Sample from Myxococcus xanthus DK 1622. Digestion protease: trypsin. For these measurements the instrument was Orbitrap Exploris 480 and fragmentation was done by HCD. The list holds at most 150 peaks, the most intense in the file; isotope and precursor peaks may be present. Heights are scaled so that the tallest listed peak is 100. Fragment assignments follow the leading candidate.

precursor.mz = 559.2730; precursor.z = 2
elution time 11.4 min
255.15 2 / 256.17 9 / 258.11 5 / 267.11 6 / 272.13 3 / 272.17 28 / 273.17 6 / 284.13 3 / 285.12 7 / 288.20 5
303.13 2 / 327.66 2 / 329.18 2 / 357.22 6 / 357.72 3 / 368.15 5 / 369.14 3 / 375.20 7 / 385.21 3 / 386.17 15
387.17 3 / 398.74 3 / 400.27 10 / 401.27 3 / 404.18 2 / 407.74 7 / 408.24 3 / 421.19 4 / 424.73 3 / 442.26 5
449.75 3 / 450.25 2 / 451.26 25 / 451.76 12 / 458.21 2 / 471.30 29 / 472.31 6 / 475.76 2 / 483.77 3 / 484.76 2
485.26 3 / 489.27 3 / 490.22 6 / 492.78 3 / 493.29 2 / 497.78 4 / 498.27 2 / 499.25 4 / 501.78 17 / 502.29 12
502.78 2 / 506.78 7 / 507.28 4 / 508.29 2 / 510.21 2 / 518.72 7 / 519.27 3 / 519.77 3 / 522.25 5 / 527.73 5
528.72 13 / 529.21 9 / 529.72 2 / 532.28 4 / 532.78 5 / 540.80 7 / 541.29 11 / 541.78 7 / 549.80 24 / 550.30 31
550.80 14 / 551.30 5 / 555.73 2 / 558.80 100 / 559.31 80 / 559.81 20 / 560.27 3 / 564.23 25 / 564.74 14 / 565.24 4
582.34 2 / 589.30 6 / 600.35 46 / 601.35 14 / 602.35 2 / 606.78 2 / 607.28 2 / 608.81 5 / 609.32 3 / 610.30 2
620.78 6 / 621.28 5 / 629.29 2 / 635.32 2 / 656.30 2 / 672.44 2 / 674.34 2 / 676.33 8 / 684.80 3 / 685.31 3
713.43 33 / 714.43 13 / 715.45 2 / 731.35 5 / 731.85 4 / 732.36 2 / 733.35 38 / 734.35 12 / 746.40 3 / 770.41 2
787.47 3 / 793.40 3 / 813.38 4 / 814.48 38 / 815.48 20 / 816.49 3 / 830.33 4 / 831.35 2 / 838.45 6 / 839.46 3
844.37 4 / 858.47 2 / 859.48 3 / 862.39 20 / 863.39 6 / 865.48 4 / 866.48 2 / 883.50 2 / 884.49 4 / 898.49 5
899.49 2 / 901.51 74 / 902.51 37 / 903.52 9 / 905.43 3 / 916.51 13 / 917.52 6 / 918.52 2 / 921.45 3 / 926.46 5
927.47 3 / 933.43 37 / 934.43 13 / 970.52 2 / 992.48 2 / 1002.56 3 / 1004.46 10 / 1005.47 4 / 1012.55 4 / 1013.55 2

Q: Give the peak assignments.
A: b3 (256.17); y3 (375.20); b4 (385.21); y9-H2O++ (458.21); y4 (490.22); y5 (589.30); y6 (676.33); y7 (733.35); y7 isotope (734.35); y8-H2O (844.37); y8 (862.39); y8 isotope (863.39); y9 (933.43); y9 isotope (934.43); y10 (1004.46); y10 isotope (1005.47)

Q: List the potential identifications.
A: LAAEGSVDAER
Match confidence: high
Alternative assignments: n/a
Probable second peptide in the scan: HAAHQHGSDDALAGAGTLTHGAH (4+, m/z 558.76): y3 (284.13); y4 (421.19); y5 (522.25); y6 (635.32); y8 (793.40); y10 (921.45)